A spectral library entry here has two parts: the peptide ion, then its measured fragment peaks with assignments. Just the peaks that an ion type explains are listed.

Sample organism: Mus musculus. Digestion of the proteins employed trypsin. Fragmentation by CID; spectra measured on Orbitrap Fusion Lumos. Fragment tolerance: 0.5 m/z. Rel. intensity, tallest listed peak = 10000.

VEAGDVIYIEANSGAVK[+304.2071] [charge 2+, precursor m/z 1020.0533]
451.29|8086 <y1+>
550.30|4065 <y2+>
571.18|1326 <b6+>
621.41|1481 <y3+>
678.45|6318 <y4+>
684.22|1351 <b7+>
765.43|3623 <y5+>
847.38|3738 <b8+>
879.57|5156 <y6+>
950.53|4827 <y7+>
1010.96|2068 <p-H2O++>
1079.54|10000 <y8+>
1089.50|3091 <b10+>
1160.57|3271 <b11+>
1192.58|4558 <y9+>
1274.66|1747 <b12+>
1338.73|1201 <y10-NH3+>
1355.71|9375 <y10+>
1361.65|3806 <b13+>
1468.93|3608 <y11+>
1489.82|3511 <b15+>
1570.85|1427 <b16-H2O+>
1588.90|9805 <b16+>
1590.10|1505 <b16+ isotope>
Probability: 0.99

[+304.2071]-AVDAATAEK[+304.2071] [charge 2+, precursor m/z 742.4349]
376.15|2655 <b1+>
451.26|8880 <y1+>
475.19|1339 <b2+>
580.20|3070 <y2+>
590.34|10000 <b3+>
651.30|1582 <y3+>
661.32|1735 <b4+>
732.26|3057 <b5+>
733.39|6211 <p-H2O++>
752.46|1279 <y4+>
823.43|2047 <y5+>
894.56|7386 <y6+>
1009.52|3240 <y7+>
1033.51|3941 <b8+>
1108.59|2516 <y8+>
Probability: 0.99

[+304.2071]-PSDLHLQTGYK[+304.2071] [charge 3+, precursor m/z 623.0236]
427.73|6958 <b5++>
451.12|5513 <y1+>
452.03|1011 <y1+ isotope>
484.26|5415 <b6++>
498.37|922 <y6-H2O++>
507.05|914 <y6++>
548.26|7812 <b7++>
575.63|1831 <y7++>
589.77|2502 <b8-H2O++>
598.77|4392 <b8++>
604.19|10000 <b3+>
605.18|4175 <b3+ isotope>
614.23|5308 <y2+>
616.93|4756 <p-H2O+++>
632.41|7983 <y8++>
671.24|4421 <y3+>
708.72|3164 <b10++>
717.37|2688 <b4+>
772.36|4746 <y4+>
773.35|922 <y4+ isotope>
854.29|6143 <b5+>
855.42|1387 <b5+ isotope>
883.37|1345 <y5-NH3+>
900.42|3362 <y5+>
1013.47|1536 <y6+>
Probability: 0.99